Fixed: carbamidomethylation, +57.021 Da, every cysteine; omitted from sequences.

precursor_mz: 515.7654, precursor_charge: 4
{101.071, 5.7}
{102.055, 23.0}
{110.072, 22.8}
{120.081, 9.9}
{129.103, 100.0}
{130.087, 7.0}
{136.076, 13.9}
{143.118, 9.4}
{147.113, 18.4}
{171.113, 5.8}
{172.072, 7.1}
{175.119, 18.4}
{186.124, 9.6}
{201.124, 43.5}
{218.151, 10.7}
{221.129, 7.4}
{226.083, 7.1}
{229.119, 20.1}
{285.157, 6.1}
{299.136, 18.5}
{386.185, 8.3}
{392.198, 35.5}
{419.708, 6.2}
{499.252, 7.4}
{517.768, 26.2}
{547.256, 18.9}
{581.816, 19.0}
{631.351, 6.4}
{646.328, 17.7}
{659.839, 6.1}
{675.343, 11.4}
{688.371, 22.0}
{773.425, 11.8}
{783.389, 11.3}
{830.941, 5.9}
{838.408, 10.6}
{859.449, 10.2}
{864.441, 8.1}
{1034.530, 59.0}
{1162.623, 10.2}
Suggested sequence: VENGDGINVKPVYKENER
Chance of being right: 0.50
Alternative assignments: VENGDGLNVKPVYKENER, probability 0.50
These differ only by I and L, which have the same mass.
Neutral mass: 2059.032 Da
Peak labels for the leading candidate: 102.06 immonium E, 136.08 immonium Y, 143.12 int. GI-CO, 171.11 int. GI, 172.07 int. NG, 175.12 y1, 201.12 a2, 229.12 b2, 285.16 int. GIN, 419.71 y6^2+, 517.77 y8^2+, 581.82 y9^2+, 631.35 y10^2+, 675.34 y5, 688.37 y11^2+, 773.43 y13^2+, 830.94 y14^2+, 838.41 y6, 859.45 y15^2+, 1034.53 y8, 1162.62 y9

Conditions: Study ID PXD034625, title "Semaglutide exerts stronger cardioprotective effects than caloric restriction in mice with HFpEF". The sample was obtained from Mus musculus. Experimental condition: material: blood plasma. Digest: trypsin. The method of fragmentation was HCD.